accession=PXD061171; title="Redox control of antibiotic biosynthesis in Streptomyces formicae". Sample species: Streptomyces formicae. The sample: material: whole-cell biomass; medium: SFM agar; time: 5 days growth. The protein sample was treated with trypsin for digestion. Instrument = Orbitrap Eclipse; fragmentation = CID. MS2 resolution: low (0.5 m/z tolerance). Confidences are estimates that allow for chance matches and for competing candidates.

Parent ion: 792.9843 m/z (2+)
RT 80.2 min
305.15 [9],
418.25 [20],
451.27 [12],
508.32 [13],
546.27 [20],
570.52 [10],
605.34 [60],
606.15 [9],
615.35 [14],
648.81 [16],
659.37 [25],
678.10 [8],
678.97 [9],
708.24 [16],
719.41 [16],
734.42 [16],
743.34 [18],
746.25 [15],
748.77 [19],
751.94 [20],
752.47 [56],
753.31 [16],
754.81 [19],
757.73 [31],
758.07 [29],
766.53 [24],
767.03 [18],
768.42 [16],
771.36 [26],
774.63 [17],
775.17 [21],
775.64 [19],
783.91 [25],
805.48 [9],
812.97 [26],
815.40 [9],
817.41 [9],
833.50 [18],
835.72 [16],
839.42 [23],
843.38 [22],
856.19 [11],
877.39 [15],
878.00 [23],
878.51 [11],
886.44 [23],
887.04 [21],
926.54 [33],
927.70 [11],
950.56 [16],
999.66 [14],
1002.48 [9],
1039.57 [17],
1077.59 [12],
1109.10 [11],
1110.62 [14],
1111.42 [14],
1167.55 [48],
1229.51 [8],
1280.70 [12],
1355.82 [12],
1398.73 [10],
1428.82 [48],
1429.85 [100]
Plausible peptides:
- (+304.21)-IGALSSPFGK(+304.21) | 0.99
Modified residues: a TMTpro tag on the N-terminus and a TMTpro tag on K10
Molecular formula: C61[13C]14H123N13[15N]4O19
Precursor mass error: +0.5 ppm
Protein match: Translation elongation factor G-related protein (KY5_1312, A0A291Q3J0)
Residues: 389-398
Protein's organism: Streptomyces formicae
Annotation:
y1	451.27
y2	508.32
y4	752.47
y5	839.42
y6	926.54
y7	1039.57
y8	1110.62
y9	1167.55
b1	418.25
b3	546.27
b4	659.37
b6	833.50
b8	1077.59
y4-H2O	734.42
b6-H2O	815.40
a6	805.48
precursor-H2O 2+	783.91
y4 isotope	753.31
y6 isotope	927.70